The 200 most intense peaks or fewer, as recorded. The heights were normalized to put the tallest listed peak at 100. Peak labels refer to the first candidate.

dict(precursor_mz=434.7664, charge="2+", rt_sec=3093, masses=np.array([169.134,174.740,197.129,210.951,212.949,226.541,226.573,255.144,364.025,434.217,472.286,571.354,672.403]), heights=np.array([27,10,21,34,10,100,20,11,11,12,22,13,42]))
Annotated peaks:
* 169.134 = a2+
* 197.129 = b2+
* 472.286 = y4+
* 571.354 = y5+
* 672.403 = y6+
Leading candidate: VPTVPSLR
Match probability: 0.90
Share of listed intensity explained: 38%
Backbone bonds with an ion: 3 of 7
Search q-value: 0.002

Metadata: Experimental condition: material: tomb wall material. Proteins were digested with trypsin. Recorded with HCD fragmentation (instrument: Orbitrap Exploris 480).